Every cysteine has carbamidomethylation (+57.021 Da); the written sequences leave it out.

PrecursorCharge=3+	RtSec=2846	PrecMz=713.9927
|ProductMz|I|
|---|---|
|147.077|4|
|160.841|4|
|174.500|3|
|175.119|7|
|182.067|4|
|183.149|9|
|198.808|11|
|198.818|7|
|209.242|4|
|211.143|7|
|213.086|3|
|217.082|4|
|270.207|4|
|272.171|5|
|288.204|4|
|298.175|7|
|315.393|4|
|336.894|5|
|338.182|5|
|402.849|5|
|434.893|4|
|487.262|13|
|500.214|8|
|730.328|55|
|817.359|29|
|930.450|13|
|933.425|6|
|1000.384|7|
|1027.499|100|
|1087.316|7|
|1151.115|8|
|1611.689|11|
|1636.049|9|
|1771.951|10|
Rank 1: AGPDCPPTGM(ox)IPLSPCSNPR
P(correct): 90%
Other possibilities: nothing close
Elemental formula: C88H142N26O30S3; Error: +0.7 ppm; Intensity explained: 65%; Measured neutral mass: 2138.956 Da; Stretches of unproven order: A1-M10, P15-N18
Annotation: 175.12 -> y1; 272.17 -> y2; 730.33 -> y6; 817.36 -> y7; 930.45 -> y8; 1027.50 -> y9; 1000.38 -> b10; 183.15 -> internal IP-CO; 211.14 -> internal IP; 213.09 -> internal PD; 298.18 -> internal PLS; 500.21 -> internal PPTGM(ox)

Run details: Taxon: Schistosoma mansoni. Conditions of this sample: material: esophageal fragment of adult worm; time: adult, 45 days after mouse infection. Digest: trypsin. The data come from Q Exactive HF.